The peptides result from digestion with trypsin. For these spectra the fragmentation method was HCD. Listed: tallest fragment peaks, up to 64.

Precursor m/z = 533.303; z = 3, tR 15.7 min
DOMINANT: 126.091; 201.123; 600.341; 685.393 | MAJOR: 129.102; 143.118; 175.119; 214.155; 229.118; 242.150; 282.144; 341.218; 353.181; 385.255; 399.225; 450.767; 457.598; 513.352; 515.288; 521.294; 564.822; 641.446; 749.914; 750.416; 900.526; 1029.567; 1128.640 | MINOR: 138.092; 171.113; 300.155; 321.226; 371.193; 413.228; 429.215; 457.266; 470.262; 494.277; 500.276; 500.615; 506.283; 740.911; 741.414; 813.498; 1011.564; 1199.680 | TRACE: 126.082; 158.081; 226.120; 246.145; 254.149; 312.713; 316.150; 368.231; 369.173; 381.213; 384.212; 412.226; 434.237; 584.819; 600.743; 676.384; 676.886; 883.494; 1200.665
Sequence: VEK[Acetyl]AVESGDKKPLR 0.90
Calculated monoisotopic mass: 1596.8835 Da; Matched intensity: 91%; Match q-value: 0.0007; Precursor neutral mass: 1596.887 Da; Order not shown by the fragments: G8-D9, P12-L13
Ion assignments: 126.091 = imm. K(ac)-NH3, 143.118 = imm. K(ac), 171.113 = internal-AV, 175.119 = y1, 201.123 = a2, 214.155 = internal-K[Acetyl]A-CO, 229.118 = b2, 242.150 = internal-K[Acetyl]A, 282.144 = internal-EK[Acetyl]-H2O, 300.155 = internal-EK[Acetyl], 312.713 = y5-NH3^2, 316.150 = internal-VES, 321.226 = y5^2, 341.218 = internal-K[Acetyl]AV, 353.181 = internal-EK[Acetyl]A-H2O, 368.231 = y3-NH3, 371.193 = internal-EK[Acetyl]A, 381.213 = b3-H2O, 385.255 = y3, 399.225 = b3, 450.767 = y8^2, 457.266 = y12^3, 457.598 = y12^3 13C, 470.262 = b4, 500.276 = y13^3, 500.615 = y13^3 13C, 506.283 = y9-H2O^2, 513.352 = y4, 515.288 = y9^2, 564.822 = y10^2, 600.341 = y11^2, 641.446 = y5, 676.384 = y12-H2O^2, 676.886 = y12-NH3^2, 685.393 = y12^2, 740.911 = y13-H2O^2, 741.414 = y13-H2O^2 13C, 749.914 = y13^2, 750.416 = y13^2 13C, 813.498 = y7, 883.494 = y8-NH3, 900.526 = y8, 1011.564 = y9-H2O, 1029.567 = y9, 1128.640 = y10, 1199.680 = y11